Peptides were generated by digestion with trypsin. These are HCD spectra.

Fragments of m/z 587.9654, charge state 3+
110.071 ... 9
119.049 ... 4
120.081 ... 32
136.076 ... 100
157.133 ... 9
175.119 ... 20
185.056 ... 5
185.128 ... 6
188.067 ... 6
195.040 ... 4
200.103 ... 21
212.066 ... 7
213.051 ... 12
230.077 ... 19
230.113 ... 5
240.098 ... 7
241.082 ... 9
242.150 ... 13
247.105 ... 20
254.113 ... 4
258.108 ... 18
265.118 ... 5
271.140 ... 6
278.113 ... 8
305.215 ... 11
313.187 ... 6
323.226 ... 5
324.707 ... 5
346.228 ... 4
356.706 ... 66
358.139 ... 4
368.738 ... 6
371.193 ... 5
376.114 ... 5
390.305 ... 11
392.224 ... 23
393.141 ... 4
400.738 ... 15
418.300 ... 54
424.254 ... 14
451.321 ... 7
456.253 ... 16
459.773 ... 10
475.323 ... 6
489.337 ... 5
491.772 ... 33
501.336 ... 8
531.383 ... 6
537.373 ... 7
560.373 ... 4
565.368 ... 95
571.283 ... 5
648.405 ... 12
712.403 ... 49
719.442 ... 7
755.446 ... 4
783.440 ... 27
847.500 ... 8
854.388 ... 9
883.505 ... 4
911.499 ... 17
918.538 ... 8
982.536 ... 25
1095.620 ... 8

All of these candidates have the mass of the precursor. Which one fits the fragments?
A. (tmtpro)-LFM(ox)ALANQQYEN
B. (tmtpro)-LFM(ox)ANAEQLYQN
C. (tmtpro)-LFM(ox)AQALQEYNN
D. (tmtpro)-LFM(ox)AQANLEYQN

C.

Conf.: 99%
Explained peaks: 120.081 is F immonium, 136.076 is Y immonium, 157.133 is internal AL-CO, 185.128 is internal AL, 200.103 is internal AQ, 230.077 is y2-NH3, 230.113 is internal QE-CO, 240.098 is internal QE-H2O, 242.150 is internal LQ, 247.105 is y2, 258.108 is internal QE, 271.140 is internal AQA, 278.113 is internal YN, 305.215 is cleaved tag, 313.187 is internal QAL, 371.193 is internal LQE, 390.305 is a1, 393.141 is y3-NH3, 418.300 is b1, 537.373 is a2, 565.368 is b2, 648.405 is b3-CH4SO, 712.403 is b3, 719.442 is b4-CH4SO, 755.446 is a4, 783.440 is b4, 847.500 is b5-CH4SO, 883.505 is a5, 911.499 is b5, 918.538 is b6-CH4SO, 982.536 is b6, 1095.620 is b7